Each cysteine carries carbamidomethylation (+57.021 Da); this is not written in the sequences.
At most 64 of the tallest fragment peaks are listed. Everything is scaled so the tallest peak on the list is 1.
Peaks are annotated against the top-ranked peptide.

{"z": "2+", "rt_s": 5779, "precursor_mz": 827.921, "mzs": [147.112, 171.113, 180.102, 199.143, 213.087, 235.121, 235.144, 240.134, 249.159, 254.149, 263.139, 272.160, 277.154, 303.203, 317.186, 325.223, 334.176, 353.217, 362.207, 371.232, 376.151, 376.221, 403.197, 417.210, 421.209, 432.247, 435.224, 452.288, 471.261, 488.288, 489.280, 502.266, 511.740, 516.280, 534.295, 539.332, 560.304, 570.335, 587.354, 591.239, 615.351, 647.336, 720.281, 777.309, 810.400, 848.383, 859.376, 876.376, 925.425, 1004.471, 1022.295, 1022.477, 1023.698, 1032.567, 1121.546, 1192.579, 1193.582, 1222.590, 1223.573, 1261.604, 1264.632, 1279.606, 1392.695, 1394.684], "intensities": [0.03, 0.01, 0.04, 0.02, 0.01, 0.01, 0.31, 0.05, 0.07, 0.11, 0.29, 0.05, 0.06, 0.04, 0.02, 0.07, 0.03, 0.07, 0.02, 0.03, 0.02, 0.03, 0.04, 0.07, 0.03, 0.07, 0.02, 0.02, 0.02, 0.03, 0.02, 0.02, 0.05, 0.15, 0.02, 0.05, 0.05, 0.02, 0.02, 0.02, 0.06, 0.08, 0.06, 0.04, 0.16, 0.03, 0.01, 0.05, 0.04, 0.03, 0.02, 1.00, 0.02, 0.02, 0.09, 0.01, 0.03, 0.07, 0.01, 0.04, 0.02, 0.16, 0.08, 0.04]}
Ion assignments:
y1 +K 147.112
y3 +GV 303.203
y4 +E 432.247
y5 +Q 560.304
y6 +S 647.336
y7 +Y 810.400
y8 +D 925.425
y9 +P 1022.477
y9(2+) 511.740
y10 +V 1121.546
y11 +T 1222.590
y12 +G 1279.606
y13 +L 1392.695
b2 +VY 263.139
b3 +L 376.221
b5 +GT 534.295
b11 1223.573
y9-18 1004.471
y12-18 1261.604
b5-18 516.280
b6-18 615.351
a2 235.144
internal-LG 171.113
internal-PD 213.087
internal-YL-28 249.159
internal-LGT-18 254.149
internal-LGT 272.160
internal-YL 277.154
internal-YLG 334.176
internal-PDY 376.151
internal-YLGT 435.224
internal-PDYSQ 591.239
internal-PDYSQE 720.281
ID: VYLGTVPDYSQEGVK [99%]
Elemental formula: C75H115N17O25 | Backbone bonds with an ion: 12 of 14 | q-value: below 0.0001

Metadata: The sample: organism: Bdellovibrio bacteriovorus; material: cells; extract: whole cell extract; method: Q Exactive, HCD, 120 min gradient. Proteins were subjected to digestion with trypsin. The spectra were recorded with HCD fragmentation.